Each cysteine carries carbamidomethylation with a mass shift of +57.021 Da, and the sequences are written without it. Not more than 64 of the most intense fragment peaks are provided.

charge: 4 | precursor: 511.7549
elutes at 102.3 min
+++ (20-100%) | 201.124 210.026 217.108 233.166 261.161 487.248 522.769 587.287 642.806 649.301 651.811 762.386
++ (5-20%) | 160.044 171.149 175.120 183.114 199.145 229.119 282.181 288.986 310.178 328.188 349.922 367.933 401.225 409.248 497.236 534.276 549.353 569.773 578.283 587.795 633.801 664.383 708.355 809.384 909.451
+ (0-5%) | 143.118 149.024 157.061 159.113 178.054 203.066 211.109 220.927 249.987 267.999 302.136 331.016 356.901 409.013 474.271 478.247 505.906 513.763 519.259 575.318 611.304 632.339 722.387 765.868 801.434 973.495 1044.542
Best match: EVVVSDIEEAGDHDVFRK
P(correct): 0.99
Calculated mass: 2042.9909 Da
Precursor mass error: -0.2 ppm
Matched intensity: 39%
Cleavages seen: 12 of 17
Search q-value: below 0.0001
Observed mass: 2042.990 Da
Interpreted peaks: 201.124 (a2) | 211.109 (b2-H2O) | 229.119 (b2) | 302.136 (internal VSD) | 310.178 (b3-H2O) | 328.188 (b3) | 401.225 (y6^2) | 409.248 (b4-H2O) | 478.247 (y8-H2O^2) | 487.248 (y8^2) | 513.763 (y9-H2O^2) | 522.769 (y9^2) | 549.353 (y4) | 578.283 (y10-H2O^2) | 587.287 (y10^2) | 611.304 (b6-H2O) | 642.806 (y11-H2O^2) | 651.811 (y11^2) | 664.383 (y5) | 708.355 (y12^2) | 765.868 (y13^2) | 801.434 (y6) | 809.384 (y14^2) | 973.495 (y8) | 1044.542 (y9)

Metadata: The protease here was trypsin. The instrument in this experiment was Q Exactive.